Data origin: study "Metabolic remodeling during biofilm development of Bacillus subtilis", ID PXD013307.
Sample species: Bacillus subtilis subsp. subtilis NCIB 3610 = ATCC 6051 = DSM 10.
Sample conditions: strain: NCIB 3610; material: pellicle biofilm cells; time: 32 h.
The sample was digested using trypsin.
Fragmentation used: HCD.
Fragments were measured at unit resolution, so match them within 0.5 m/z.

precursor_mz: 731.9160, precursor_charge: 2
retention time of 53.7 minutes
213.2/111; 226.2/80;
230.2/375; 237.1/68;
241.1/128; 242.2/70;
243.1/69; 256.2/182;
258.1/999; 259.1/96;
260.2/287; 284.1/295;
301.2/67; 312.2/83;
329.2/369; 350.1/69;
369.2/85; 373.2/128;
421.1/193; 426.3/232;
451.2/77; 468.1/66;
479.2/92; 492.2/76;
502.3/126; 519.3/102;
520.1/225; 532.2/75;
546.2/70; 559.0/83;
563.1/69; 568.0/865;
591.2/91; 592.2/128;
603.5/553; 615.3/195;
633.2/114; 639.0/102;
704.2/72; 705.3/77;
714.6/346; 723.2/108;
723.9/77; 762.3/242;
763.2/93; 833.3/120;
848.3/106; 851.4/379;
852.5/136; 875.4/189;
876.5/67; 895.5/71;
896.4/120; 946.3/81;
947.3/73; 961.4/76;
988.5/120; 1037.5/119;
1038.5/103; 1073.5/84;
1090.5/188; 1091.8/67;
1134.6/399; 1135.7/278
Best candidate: WAAPWHVIEIIK
Estimated probability: 0.99
Other possibilities: none found
Formula: C73H107N17O15
Precursor error: +2.9 ppm
Backbone bonds with an ion: 10 of 11
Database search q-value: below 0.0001
Residues whose order the peaks leave open: I11-K12
Ion assignments:
230.2 a2
258.1 b2
260.2 y2
301.2 a3
329.2 b3
373.2 y3
426.3 b4 or y7++
502.3 y4
519.3 y8++
568.0 y9++
603.5 y10++
615.3 y5
639.0 y11++
714.6 y6
723.2 prec-H2O++
848.3 b7
851.4 y7
852.5 y7 M+1
961.4 b8
1037.5 y8
1090.5 b9
1134.6 y9
1135.7 y9 M+1